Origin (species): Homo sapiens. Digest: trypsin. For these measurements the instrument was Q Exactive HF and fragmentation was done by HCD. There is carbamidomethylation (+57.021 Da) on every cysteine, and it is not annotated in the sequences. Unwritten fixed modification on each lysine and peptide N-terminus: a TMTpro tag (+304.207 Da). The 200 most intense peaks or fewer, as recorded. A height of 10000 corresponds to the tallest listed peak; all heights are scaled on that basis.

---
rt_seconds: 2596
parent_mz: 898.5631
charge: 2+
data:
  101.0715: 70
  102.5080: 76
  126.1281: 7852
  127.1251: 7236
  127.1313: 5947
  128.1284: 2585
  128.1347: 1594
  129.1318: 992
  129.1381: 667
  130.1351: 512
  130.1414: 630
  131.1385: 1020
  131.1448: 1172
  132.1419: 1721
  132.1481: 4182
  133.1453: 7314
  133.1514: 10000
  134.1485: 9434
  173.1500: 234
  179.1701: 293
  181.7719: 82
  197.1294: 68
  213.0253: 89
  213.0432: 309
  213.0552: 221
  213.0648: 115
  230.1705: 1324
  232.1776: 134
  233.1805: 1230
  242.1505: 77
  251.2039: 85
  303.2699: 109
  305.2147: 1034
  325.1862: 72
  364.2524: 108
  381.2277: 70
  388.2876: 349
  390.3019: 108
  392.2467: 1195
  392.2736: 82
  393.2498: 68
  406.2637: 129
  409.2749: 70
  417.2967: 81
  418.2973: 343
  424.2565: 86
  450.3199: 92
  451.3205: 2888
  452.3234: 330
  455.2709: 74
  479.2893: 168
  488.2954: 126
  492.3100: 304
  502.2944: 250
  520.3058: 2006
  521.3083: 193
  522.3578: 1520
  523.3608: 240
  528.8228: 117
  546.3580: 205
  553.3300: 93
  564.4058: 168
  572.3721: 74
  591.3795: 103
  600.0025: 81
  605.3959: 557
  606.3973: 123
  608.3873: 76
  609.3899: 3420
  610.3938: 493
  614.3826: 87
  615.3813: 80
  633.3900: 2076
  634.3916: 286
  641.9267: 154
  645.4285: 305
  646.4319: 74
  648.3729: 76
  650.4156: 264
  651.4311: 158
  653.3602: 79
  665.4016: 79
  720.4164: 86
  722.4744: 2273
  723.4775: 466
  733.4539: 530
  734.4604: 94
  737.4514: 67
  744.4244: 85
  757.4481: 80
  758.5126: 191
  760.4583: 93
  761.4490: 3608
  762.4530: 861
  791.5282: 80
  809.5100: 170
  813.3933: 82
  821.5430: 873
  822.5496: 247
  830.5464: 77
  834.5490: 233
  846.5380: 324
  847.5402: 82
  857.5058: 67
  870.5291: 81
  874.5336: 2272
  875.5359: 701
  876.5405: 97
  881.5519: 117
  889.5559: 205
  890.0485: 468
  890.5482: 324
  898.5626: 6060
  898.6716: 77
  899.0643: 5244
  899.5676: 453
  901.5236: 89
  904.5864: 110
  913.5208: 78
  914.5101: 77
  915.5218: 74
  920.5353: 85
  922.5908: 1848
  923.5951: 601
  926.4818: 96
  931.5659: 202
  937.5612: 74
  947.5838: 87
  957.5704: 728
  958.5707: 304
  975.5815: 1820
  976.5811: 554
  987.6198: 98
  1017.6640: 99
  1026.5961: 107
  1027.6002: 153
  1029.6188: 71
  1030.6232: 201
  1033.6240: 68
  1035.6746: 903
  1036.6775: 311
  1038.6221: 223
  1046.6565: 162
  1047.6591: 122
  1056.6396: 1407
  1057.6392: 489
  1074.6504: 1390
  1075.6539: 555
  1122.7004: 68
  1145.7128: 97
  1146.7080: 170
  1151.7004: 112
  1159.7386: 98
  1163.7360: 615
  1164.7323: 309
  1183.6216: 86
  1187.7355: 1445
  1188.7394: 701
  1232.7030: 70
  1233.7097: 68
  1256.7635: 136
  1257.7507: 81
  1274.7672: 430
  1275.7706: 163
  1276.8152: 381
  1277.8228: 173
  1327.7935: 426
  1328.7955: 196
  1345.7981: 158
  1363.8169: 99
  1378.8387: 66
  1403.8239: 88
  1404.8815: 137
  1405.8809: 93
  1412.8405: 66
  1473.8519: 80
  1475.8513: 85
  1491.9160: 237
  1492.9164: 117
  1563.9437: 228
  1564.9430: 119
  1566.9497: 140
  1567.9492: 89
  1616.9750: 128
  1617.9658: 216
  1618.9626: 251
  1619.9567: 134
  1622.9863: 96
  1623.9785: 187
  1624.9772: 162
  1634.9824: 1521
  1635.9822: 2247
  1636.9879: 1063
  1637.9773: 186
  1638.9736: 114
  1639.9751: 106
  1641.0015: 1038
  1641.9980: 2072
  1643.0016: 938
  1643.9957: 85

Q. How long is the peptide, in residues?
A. The peptide has 11 residues.

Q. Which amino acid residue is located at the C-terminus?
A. It is lysine (K).

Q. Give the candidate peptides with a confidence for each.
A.
- SQLQITVISAK: 99%

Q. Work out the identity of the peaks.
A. 101.0715 -> immonium Q, 126.1281 -> reporter ion, 127.1251 -> reporter ion, 127.1313 -> reporter ion, 128.1284 -> reporter ion, 128.1347 -> reporter ion, 129.1318 -> reporter ion, 129.1381 -> reporter ion, 130.1351 -> reporter ion, 130.1414 -> reporter ion, 131.1385 -> reporter ion, 131.1448 -> reporter ion, 132.1419 -> reporter ion, 132.1481 -> reporter ion, 133.1453 -> reporter ion, 133.1514 -> reporter ion, 134.1485 -> reporter ion, 242.1505 -> internal QL, 305.2147 -> intact tag, 364.2524 -> a1, 392.2467 -> b1, 393.2498 -> b1+i, 451.3205 -> y1, 452.3234 -> y1+i, 492.3100 -> a2, 502.2944 -> b2-H2O, 520.3058 -> b2, 521.3083 -> b2+i, 522.3578 -> y2, 523.3608 -> y2+i, 591.3795 -> y3-H2O, 605.3959 -> a3, 606.3973 -> a3+i, 609.3899 -> y3, 610.3938 -> y3+i, 633.3900 -> b3, 634.3916 -> b3+i, 722.4744 -> y4, 723.4775 -> y4+i, 733.4539 -> a4, 734.4604 -> a4+i, 744.4244 -> b4-NH3, 761.4490 -> b4, 762.4530 -> b4+i, 821.5430 -> y5, 822.5496 -> y5+i, 846.5380 -> a5, 847.5402 -> a5+i, 857.5058 -> b5-NH3, 874.5336 -> b5, 875.5359 -> b5+i, 876.5405 -> b5+2i, 889.5559 -> precursor-H2O^2, 890.0485 -> precursor-NH3^2, 890.5482 -> precursor-NH3^2+i, 898.5626 -> precursor^2, 899.0643 -> precursor^2+i, 899.5676 -> precursor^2+2i, 904.5864 -> y6-H2O, 922.5908 -> y6, 923.5951 -> y6+i, 947.5838 -> a6, 957.5704 -> b6-H2O, 958.5707 -> b6-H2O+i, 975.5815 -> b6, 976.5811 -> b6+i, 1017.6640 -> y7-H2O, 1035.6746 -> y7, 1036.6775 -> y7+i, 1046.6565 -> a7, 1047.6591 -> a7+i, 1056.6396 -> b7-H2O, 1057.6392 -> b7-H2O+i, 1074.6504 -> b7, 1075.6539 -> b7+i, 1145.7128 -> y8-H2O, 1146.7080 -> y8-NH3, 1159.7386 -> a8, 1163.7360 -> y8, 1164.7323 -> y8+i, 1187.7355 -> b8, 1188.7394 -> b8+i, 1256.7635 -> b9-H2O, 1257.7507 -> b9-NH3, 1274.7672 -> b9, 1275.7706 -> b9+i, 1276.8152 -> y9, 1277.8228 -> y9+i, 1327.7935 -> b10-H2O, 1328.7955 -> b10-H2O+i, 1345.7981 -> b10, 1404.8815 -> y10, 1405.8809 -> y10+i